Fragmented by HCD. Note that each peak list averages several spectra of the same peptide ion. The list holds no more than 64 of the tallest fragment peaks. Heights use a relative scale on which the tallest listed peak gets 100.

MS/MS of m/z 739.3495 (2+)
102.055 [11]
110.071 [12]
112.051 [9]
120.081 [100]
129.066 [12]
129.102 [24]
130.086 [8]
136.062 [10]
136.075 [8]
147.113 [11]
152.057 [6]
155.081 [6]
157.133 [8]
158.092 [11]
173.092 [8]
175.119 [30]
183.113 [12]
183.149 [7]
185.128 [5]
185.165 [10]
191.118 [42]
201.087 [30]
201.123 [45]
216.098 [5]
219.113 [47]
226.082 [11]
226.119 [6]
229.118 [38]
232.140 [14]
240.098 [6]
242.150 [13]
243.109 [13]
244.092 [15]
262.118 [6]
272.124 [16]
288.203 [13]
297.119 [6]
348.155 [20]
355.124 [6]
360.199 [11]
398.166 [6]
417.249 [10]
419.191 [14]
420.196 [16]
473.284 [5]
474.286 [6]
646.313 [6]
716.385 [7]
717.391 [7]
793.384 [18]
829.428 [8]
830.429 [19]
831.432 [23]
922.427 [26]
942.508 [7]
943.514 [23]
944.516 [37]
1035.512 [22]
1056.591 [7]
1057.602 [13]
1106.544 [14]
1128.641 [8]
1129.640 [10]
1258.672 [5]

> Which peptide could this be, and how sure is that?
#1 GANEAID[+14.0157]FNDELR [confident, 99%]

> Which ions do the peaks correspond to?
immonium E 102.055, immonium F 120.081, b2 129.066, y1-NH3 158.092, y1 175.119, b3-NH3 226.082, b3 243.109, y2 288.203, b4-NH3 355.124, y3 417.249, y5 646.313, y6 793.384, y7 922.427, y8 1035.512, y9 1106.544

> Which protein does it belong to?
Lysine--tRNA ligase, heat inducible (lysU, P0A8N5), residues 8 to 20.

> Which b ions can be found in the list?
b2 and b3.

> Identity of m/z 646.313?
It is y5 at m/z 646.313: the last 5 residues (NDELR), charge 1+.